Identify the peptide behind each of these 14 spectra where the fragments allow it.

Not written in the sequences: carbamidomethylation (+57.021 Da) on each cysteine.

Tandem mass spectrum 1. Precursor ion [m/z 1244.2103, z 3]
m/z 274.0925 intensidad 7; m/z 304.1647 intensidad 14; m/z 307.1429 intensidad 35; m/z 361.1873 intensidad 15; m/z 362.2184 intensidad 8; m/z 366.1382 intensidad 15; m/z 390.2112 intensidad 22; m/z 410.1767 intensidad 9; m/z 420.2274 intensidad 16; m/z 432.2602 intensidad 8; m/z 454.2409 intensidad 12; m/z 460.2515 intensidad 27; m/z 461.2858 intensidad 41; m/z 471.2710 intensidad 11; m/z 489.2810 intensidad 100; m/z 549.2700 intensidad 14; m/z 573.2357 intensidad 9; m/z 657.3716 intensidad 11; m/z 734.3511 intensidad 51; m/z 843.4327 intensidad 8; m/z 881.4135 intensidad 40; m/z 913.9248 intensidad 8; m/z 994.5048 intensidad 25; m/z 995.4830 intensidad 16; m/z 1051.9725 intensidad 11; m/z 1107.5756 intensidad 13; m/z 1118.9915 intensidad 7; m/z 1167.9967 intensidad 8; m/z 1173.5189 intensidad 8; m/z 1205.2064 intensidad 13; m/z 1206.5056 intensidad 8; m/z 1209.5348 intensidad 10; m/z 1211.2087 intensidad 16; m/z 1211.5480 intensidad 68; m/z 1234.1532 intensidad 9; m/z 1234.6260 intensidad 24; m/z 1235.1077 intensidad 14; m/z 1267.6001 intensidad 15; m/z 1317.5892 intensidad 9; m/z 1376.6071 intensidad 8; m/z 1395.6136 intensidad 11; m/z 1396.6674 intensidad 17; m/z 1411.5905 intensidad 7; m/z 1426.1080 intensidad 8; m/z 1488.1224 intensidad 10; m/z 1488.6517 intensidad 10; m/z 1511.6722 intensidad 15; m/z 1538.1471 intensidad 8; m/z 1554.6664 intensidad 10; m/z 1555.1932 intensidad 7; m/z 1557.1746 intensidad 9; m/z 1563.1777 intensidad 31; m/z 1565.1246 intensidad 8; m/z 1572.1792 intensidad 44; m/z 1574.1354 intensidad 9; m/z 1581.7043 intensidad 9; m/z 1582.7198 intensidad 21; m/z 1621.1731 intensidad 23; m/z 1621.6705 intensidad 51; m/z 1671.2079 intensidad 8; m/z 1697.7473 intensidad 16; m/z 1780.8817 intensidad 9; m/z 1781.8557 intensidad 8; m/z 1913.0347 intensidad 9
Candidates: unassigned
Precursor neutral mass: 3729.609 Da

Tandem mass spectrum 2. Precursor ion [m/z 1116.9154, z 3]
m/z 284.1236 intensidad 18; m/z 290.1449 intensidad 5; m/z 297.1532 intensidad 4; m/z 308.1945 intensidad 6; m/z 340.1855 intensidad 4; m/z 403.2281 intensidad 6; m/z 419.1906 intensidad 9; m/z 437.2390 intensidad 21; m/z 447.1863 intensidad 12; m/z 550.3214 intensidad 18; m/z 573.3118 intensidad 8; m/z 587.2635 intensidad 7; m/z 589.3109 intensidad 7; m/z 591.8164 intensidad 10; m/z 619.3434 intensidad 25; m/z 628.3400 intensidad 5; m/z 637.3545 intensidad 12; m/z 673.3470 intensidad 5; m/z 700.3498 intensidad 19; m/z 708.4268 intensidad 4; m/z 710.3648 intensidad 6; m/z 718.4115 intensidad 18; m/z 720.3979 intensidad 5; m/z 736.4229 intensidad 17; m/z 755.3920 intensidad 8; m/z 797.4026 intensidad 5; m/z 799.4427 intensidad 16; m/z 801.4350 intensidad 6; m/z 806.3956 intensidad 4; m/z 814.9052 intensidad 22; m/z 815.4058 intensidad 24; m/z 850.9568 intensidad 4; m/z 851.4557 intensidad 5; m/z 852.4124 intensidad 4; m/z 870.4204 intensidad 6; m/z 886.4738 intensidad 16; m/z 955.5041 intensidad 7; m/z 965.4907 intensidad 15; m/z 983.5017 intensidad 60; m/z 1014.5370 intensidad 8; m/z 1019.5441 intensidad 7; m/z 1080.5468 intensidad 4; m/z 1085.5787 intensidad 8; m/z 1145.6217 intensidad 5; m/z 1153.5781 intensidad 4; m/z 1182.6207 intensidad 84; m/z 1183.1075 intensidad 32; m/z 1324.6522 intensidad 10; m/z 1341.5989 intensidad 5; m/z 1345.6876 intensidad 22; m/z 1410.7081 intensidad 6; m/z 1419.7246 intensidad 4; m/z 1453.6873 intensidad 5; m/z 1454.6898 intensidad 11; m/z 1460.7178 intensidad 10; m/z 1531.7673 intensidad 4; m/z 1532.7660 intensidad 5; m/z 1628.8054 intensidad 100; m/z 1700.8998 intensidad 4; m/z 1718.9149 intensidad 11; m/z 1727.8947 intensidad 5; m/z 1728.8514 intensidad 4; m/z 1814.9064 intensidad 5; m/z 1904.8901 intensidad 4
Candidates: none found
Precursor neutral mass: 3347.724 Da

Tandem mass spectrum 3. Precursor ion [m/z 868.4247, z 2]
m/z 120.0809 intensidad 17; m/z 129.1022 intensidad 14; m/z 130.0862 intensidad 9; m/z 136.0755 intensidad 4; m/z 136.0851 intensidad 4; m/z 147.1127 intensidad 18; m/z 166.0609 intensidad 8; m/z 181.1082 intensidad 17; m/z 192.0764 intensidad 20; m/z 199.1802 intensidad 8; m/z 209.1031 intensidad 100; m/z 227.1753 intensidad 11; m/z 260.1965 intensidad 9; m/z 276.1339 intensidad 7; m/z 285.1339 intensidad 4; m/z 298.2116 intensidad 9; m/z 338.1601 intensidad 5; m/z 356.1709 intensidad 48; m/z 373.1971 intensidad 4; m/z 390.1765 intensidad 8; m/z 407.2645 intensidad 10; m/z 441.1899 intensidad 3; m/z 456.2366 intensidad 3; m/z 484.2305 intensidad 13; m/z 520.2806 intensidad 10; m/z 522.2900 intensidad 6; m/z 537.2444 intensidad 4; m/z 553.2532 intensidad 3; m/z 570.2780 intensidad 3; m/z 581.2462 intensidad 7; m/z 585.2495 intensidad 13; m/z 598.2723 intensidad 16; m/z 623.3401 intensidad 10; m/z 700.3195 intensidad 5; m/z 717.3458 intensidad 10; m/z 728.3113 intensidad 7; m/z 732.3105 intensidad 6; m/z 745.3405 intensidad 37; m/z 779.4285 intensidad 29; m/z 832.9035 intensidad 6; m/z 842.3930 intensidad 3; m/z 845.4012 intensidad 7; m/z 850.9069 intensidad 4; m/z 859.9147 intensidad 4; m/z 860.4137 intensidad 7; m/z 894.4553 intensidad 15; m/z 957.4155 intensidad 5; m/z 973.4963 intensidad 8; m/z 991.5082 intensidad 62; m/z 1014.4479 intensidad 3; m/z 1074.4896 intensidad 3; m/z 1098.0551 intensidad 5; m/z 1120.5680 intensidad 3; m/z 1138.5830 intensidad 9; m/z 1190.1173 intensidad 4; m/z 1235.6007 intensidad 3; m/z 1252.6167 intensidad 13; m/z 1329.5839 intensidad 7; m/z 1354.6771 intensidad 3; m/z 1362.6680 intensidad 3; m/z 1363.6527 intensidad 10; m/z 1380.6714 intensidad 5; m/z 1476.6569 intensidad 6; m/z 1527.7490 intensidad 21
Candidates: none found
Precursor neutral mass: 1734.835 Da

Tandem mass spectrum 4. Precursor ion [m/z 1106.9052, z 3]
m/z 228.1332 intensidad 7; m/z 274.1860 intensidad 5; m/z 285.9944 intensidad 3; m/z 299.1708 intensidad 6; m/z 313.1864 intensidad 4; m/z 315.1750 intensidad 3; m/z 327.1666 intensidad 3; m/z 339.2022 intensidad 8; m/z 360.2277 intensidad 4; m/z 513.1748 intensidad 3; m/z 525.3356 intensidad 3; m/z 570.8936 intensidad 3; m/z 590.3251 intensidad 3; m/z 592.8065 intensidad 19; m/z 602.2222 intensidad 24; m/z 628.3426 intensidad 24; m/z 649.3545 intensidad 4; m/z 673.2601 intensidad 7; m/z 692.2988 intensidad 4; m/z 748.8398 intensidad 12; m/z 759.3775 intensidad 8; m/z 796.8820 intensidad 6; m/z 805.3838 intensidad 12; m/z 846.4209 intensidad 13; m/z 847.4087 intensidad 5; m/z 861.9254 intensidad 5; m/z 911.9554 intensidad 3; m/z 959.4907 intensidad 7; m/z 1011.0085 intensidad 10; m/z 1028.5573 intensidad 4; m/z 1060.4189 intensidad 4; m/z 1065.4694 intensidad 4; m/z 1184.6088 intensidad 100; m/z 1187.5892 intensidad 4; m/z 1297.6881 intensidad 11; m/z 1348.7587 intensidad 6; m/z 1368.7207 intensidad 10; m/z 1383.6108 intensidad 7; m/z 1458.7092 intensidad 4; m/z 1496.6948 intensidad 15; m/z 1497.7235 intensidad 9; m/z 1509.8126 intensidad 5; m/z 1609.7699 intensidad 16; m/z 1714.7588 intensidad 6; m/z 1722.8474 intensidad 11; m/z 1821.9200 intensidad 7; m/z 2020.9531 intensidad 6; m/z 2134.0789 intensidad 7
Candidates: unassigned
Precursor neutral mass: 3317.694 Da

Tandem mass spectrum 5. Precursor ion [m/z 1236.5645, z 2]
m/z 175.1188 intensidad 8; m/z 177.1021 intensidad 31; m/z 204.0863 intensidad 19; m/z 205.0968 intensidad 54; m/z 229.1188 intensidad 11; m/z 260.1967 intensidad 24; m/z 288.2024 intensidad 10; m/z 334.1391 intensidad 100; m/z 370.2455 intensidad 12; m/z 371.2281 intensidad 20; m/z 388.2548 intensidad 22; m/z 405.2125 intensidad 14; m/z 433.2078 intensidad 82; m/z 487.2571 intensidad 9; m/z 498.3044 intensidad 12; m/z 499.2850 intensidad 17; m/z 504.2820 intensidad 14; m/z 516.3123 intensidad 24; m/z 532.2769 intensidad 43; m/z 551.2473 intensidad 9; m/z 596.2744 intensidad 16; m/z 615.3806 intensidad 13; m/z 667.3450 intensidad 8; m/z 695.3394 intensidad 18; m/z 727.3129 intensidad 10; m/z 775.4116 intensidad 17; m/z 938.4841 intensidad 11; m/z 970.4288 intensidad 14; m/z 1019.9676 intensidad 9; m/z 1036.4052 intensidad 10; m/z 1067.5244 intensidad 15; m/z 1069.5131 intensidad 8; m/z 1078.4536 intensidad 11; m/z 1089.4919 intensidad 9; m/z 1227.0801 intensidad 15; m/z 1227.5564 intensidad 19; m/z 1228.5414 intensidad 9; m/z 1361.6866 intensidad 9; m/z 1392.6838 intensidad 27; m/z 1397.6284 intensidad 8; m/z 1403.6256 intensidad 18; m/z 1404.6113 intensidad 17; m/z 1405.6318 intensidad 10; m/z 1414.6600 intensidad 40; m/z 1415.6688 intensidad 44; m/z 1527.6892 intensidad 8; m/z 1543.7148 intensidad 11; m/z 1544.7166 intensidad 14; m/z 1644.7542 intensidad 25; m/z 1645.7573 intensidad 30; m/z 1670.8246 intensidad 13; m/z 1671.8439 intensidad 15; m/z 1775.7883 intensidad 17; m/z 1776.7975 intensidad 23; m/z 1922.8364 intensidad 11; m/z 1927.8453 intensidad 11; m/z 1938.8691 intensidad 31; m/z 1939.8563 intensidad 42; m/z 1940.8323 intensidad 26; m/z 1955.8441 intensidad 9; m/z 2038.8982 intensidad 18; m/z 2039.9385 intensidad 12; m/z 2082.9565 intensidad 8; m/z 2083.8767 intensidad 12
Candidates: no reliable match
Precursor neutral mass: 2471.114 Da

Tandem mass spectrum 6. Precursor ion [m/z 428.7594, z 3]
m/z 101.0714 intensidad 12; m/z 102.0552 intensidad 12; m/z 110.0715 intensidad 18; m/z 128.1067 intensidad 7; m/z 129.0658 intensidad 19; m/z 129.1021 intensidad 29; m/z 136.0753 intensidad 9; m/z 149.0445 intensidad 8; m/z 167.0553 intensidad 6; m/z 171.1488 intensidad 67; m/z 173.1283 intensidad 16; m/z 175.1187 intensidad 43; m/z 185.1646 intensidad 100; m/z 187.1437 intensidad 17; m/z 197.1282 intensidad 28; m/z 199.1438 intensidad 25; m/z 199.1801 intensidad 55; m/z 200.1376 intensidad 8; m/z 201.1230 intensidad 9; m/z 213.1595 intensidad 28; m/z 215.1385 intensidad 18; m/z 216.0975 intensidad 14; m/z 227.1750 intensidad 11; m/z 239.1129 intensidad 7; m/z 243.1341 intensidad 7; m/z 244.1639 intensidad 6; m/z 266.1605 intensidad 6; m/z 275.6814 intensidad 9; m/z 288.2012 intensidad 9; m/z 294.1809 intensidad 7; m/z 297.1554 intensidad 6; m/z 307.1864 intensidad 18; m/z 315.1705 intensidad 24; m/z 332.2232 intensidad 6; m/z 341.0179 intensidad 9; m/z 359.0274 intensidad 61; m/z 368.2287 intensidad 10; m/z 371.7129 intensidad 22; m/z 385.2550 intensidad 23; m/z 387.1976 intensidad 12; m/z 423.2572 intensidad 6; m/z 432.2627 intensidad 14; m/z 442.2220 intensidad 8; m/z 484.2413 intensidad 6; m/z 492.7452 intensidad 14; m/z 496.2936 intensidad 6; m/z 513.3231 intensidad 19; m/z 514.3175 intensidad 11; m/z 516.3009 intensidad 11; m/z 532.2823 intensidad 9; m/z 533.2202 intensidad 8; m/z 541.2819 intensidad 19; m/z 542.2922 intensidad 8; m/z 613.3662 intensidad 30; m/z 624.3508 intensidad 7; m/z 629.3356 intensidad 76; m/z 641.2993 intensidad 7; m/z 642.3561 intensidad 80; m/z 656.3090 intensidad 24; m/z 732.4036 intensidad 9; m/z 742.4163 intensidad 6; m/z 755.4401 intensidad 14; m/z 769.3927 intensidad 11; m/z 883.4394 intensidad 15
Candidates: no confident match
Precursor neutral mass: 1283.256 Da

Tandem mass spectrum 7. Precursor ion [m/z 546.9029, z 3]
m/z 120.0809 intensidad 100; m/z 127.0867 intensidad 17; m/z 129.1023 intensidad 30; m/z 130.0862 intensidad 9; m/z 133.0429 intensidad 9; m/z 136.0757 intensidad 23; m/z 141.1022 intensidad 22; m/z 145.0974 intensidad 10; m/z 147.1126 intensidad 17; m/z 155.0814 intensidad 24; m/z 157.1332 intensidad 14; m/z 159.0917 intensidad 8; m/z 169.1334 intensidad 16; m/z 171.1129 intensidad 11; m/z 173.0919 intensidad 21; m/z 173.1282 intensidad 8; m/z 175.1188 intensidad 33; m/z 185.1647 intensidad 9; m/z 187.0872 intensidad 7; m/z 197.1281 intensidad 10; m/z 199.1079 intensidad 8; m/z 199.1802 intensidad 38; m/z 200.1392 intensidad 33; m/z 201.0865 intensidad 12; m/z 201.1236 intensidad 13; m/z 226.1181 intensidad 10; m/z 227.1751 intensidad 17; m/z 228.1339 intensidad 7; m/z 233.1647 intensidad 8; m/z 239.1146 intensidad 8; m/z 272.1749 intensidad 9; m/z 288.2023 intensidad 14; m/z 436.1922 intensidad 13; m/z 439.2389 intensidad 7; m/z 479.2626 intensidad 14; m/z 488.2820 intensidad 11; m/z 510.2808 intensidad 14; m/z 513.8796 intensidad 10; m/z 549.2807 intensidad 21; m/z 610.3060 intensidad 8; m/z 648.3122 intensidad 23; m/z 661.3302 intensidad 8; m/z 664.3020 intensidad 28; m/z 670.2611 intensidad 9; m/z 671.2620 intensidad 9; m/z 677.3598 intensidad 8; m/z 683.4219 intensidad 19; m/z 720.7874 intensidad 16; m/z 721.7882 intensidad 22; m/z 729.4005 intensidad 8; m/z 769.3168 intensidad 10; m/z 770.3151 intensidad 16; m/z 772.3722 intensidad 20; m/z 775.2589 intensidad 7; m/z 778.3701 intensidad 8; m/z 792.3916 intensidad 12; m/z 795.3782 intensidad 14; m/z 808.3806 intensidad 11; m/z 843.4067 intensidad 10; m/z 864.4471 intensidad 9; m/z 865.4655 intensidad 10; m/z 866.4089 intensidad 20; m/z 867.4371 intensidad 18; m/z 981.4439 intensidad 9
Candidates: unknown
Precursor neutral mass: 1637.687 Da

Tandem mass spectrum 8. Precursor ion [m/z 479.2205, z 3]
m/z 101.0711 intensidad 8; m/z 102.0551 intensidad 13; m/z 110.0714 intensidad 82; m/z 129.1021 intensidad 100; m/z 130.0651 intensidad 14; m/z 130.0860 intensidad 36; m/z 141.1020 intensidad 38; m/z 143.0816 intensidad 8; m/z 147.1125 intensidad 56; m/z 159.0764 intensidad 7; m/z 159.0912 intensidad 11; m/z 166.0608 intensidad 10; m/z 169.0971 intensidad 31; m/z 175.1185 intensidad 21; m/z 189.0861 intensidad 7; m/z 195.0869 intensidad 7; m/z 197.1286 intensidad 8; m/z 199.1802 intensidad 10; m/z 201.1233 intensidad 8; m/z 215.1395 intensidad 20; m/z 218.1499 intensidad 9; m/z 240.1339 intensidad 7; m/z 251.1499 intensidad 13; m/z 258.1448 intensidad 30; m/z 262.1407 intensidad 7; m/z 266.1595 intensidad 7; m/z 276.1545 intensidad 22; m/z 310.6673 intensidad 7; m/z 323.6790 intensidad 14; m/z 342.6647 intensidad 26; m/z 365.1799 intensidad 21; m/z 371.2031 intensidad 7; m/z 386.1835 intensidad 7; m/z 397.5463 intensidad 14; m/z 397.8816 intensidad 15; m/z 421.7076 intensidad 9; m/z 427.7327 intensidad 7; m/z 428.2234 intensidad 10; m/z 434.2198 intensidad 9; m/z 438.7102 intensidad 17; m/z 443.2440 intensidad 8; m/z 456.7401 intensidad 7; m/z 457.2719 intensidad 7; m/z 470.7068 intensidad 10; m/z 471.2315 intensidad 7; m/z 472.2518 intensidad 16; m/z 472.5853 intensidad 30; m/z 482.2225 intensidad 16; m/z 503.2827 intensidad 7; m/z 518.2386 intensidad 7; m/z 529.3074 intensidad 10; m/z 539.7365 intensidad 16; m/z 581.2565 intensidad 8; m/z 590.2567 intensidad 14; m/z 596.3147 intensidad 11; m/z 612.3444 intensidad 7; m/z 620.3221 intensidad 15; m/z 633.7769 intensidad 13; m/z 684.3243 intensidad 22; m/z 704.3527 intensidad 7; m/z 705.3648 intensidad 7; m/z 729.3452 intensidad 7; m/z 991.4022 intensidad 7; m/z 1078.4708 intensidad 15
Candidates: not identified
Precursor neutral mass: 1434.640 Da

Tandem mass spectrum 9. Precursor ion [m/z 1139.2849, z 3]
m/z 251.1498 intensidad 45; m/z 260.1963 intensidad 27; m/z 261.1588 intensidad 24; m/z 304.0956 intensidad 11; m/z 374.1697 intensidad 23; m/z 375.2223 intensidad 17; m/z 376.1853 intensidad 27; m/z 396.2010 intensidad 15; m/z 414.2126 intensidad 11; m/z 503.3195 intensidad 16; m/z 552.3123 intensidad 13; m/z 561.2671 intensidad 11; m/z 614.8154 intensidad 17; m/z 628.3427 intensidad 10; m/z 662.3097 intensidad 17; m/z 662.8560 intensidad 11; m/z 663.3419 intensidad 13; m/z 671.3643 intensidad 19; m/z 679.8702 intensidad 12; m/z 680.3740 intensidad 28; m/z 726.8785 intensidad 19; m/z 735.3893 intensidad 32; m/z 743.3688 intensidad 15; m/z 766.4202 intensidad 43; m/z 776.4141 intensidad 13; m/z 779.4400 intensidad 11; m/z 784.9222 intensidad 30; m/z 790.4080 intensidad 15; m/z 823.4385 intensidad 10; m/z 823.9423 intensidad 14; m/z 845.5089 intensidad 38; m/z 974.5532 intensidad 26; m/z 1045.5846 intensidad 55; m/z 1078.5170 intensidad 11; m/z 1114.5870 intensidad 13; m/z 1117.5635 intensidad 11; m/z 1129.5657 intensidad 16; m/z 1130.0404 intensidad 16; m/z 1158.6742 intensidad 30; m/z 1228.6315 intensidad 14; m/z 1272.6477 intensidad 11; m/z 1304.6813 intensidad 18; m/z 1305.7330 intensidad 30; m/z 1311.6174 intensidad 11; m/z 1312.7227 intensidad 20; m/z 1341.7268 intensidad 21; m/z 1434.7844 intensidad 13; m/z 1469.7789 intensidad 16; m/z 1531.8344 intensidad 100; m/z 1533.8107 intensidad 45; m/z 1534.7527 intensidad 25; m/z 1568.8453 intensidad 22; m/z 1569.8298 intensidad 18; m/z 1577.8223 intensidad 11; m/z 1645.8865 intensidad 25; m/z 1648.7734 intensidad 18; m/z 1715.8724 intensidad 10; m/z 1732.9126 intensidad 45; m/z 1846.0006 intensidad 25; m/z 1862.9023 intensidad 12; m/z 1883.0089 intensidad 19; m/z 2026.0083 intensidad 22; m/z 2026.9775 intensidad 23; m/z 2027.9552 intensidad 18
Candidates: none found
Precursor neutral mass: 3414.833 Da

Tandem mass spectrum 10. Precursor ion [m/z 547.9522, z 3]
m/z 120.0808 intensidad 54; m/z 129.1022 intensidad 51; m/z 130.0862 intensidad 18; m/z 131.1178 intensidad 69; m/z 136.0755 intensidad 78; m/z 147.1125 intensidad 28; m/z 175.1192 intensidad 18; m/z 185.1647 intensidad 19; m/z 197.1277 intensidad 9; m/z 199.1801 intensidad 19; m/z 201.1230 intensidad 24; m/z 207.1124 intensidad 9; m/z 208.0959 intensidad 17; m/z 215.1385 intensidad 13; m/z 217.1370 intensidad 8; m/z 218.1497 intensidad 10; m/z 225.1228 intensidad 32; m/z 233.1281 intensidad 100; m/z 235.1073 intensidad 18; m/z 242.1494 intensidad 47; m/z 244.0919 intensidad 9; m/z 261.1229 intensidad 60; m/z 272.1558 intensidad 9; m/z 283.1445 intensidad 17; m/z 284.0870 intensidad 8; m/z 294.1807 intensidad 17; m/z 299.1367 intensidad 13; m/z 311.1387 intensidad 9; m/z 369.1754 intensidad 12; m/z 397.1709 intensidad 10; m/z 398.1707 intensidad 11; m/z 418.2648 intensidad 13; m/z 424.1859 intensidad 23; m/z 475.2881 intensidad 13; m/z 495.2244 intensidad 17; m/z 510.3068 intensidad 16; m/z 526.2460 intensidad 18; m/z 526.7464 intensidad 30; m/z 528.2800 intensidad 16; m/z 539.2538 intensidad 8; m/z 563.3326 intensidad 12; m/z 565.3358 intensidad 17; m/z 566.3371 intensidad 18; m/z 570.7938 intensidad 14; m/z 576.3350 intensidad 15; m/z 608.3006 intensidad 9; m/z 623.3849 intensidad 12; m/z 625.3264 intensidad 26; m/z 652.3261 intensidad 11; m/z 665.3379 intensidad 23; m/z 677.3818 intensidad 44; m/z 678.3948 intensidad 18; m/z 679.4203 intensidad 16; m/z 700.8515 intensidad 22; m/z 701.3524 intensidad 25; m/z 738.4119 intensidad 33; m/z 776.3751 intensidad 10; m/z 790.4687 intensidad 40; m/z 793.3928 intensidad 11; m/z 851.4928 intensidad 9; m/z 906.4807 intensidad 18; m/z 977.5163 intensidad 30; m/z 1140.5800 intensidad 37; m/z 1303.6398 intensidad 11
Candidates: no confident match
Precursor neutral mass: 1640.835 Da

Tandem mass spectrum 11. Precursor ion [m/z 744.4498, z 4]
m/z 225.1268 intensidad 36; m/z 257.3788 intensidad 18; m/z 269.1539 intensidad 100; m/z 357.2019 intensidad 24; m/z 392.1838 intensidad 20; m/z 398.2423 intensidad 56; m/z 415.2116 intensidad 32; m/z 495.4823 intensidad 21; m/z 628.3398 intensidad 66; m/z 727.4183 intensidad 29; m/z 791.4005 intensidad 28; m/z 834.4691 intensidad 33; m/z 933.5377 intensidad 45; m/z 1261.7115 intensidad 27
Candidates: unassigned
Precursor neutral mass: 2973.770 Da

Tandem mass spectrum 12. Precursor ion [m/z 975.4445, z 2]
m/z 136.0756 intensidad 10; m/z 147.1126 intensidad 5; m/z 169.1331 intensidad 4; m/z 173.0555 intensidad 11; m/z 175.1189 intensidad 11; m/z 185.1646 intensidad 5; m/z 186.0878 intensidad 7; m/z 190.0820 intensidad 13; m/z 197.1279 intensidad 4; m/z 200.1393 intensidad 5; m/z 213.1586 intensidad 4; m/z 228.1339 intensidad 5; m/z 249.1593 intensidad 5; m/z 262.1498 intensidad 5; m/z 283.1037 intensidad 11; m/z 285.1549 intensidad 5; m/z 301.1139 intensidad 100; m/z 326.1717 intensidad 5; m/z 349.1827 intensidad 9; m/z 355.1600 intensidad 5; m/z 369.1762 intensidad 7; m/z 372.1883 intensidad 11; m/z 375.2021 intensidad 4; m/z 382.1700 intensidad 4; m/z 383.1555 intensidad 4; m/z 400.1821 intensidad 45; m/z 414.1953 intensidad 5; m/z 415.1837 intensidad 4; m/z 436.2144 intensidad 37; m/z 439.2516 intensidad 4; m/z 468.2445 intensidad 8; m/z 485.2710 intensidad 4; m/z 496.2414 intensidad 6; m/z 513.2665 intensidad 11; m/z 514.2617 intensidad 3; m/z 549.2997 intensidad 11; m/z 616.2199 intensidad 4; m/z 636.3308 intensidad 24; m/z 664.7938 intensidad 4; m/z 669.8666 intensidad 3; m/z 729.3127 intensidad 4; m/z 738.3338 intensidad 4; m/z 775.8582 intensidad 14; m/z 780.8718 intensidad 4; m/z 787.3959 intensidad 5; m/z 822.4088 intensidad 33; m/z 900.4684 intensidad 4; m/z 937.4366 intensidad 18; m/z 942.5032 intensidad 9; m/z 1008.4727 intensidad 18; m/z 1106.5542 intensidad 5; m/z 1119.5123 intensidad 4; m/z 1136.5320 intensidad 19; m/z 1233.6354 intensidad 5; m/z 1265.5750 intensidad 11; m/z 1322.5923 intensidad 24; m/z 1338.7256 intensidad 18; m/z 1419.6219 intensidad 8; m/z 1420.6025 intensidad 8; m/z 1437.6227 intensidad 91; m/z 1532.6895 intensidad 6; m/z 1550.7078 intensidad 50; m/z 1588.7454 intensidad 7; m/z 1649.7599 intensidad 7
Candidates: not identified
Precursor neutral mass: 1948.874 Da

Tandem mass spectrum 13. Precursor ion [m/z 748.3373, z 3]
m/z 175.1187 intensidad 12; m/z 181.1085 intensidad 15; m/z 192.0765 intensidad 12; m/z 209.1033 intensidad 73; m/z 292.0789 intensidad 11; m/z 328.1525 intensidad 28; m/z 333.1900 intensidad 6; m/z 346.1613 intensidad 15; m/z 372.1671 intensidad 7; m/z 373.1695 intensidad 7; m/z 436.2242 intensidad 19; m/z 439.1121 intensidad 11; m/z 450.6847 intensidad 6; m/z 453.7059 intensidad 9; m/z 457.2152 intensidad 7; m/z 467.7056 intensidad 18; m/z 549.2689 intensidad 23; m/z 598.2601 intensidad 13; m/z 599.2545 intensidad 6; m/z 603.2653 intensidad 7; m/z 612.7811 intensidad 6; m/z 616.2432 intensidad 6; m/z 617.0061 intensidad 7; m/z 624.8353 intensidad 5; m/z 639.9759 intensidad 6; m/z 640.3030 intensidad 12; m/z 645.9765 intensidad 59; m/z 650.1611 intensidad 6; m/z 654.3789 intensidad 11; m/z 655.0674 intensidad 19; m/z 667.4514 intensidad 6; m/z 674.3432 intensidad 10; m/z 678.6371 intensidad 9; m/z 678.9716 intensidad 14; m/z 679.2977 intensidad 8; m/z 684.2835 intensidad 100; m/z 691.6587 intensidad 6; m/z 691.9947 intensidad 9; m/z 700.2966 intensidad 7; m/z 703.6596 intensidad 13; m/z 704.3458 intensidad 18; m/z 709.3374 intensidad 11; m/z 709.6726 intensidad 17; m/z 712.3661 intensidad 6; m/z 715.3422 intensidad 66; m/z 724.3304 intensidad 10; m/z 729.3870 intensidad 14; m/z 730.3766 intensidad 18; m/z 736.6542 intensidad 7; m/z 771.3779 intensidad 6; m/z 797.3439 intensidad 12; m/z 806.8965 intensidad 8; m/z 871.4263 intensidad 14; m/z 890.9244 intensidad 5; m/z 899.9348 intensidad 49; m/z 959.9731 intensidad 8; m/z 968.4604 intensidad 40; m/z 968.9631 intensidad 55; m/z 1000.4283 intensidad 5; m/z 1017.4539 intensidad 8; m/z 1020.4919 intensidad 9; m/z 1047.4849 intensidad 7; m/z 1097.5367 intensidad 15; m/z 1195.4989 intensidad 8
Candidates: unassigned
Precursor neutral mass: 2241.990 Da

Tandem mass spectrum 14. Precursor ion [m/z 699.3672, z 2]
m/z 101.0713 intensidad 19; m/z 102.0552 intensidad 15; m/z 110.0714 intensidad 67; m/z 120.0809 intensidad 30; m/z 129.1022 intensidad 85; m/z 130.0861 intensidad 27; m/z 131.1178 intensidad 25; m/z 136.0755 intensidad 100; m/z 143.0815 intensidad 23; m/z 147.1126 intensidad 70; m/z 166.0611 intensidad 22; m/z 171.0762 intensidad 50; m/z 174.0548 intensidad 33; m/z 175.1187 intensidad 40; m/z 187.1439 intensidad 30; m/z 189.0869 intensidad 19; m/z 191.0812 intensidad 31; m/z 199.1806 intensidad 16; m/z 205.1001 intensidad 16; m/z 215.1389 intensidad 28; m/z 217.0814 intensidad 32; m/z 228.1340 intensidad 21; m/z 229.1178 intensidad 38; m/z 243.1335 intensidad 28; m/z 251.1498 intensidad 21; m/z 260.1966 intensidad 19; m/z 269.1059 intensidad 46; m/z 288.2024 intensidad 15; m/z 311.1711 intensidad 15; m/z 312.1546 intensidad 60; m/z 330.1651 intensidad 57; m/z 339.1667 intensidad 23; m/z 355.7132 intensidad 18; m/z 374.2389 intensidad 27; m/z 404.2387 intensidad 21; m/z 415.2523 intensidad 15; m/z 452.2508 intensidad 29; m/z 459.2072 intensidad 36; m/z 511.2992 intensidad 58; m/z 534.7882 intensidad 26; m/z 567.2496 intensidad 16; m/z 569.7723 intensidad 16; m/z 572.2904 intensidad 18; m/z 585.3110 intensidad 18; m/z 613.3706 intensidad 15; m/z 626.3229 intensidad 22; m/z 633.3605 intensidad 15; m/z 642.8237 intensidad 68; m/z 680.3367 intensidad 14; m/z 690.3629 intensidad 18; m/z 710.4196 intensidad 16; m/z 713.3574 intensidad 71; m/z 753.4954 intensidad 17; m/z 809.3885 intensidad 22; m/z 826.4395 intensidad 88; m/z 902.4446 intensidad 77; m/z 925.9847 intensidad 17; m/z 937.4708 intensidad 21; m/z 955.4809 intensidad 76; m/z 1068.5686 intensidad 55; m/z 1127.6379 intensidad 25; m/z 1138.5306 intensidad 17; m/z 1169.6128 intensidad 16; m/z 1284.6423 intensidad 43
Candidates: no confident match
Precursor neutral mass: 1396.720 Da

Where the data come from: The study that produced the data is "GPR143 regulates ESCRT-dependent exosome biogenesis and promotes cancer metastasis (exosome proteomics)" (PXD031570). The analysed material came from Homo sapiens. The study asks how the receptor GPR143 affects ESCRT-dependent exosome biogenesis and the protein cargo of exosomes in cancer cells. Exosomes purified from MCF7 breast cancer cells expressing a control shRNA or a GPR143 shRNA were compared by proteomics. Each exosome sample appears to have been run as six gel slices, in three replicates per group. The instrument was Q Exactive.